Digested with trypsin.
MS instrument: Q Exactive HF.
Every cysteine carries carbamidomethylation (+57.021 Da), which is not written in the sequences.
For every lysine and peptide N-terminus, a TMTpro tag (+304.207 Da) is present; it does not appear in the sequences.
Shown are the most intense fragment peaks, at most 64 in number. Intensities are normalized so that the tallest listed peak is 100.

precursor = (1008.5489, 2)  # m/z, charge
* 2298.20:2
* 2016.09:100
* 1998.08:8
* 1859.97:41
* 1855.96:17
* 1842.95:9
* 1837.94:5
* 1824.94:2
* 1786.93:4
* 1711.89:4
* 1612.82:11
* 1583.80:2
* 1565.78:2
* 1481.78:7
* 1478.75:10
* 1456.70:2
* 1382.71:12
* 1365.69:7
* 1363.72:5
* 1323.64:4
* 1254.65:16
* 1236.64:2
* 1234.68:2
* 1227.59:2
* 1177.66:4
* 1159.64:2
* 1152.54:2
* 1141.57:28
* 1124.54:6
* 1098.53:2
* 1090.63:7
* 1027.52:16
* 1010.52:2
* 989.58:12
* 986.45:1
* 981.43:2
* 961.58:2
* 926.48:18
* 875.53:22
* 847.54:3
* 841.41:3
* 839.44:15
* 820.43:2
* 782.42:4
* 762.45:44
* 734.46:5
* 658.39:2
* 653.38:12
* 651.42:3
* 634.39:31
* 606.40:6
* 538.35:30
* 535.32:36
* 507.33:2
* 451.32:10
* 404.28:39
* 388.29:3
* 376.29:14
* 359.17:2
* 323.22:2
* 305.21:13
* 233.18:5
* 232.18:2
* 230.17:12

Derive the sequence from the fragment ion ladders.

The precursor m/z of 1008.5489 at charge 2+ translates to a neutral mass of 2015.083 Da.

y series (read from the C-terminus; start 19.018, water plus a proton):
y1 451.32: +432.30 = K(+304.21)
y2 538.35: +87.03 = S
y3 653.38: +115.03 = D
y4 782.42: +129.04 = E
y5 839.44: +57.02 = G
y6 926.48: +87.04 = S
y7 1027.52: +101.04 = T
y8 1141.57: +114.05 = N
y9 1254.65: +113.08 = L/I
y10 1382.71: +128.06 = Q
y11 1481.78: +99.07 = V
y12 1612.82: +131.04 = M
Spacing between the final y ion and MH+: 403.27 = V with the terminal +304.21

We read the b series from the N-terminus, starting from a proton (1.007):
b1 404.28: +403.27 = V with the terminal +304.21
b2 535.32: +131.04 = M
b3 634.39: +99.07 = V
b4 762.45: +128.06 = Q
b5 875.53: +113.08 = L/I
b6 989.58: +114.05 = N
b7 1090.63: +101.05 = T
b8 1177.66: +87.03 = S
b9 1234.68: +57.02 = G
b10 1363.72: +129.04 = E
b11 1478.75: +115.03 = D
b12 1565.78: +87.03 = S
Taking water and the last b ion from MH+ leaves 432.30 = K(+304.21)

For the matched peptide, VMVQINTSGEDSK, the calculated mass is 2015.085 Da. Caveat: nothing in these steps tells L from I.

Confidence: confident, 99%
Assignments: 451.32 = y1, 538.35 = y2, 653.38 = y3, 782.42 = y4, 839.44 = y5, 926.48 = y6, 1027.52 = y7, 1141.57 = y8, 1254.65 = y9, 1382.71 = y10, 1481.78 = y11, 1612.82 = y12, 404.28 = b1, 535.32 = b2, 634.39 = b3, 762.45 = b4, 875.53 = b5, 989.58 = b6, 1090.63 = b7, 1177.66 = b8, 1234.68 = b9, 1363.72 = b10, 1478.75 = b11, 1565.78 = b12, 1124.54 = y8-NH3, 1236.64 = y9-H2O, 1365.69 = y10-NH3, 1159.64 = b8-H2O, 376.29 = a1, 507.33 = a2, 606.40 = a3, 734.46 = a4, 847.54 = a5, 961.58 = a6, 2016.09 = precursor, 359.17 = MVQ internal, 305.21 = whole tag